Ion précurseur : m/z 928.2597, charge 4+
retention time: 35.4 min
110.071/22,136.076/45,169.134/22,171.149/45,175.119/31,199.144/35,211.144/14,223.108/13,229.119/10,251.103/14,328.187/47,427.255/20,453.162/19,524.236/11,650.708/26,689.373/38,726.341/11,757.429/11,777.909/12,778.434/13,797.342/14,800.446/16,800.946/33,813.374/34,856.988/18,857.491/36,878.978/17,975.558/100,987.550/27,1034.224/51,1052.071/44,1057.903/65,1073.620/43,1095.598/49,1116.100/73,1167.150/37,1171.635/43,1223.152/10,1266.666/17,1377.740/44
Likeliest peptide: VVEVLAGHGHLYSRIPGLLSPHPLLQLSYTATDR 60%
Assignments: b3 = 328.187, immonium Y = 136.076, a2 = 171.149, y12 = 1377.740, y12^2 = 689.373, b22^2 = 1167.150, b2 = 199.144, y7 = 813.374, y1 = 175.119, immonium H = 110.071, b4 = 427.255, y4-NH3^2 = 223.108, b22^3 = 778.434, y6 = 726.341

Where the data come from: This one is from Homo sapiens. The peptides come from proteins digested with trypsin. Acquired with HCD fragmentation.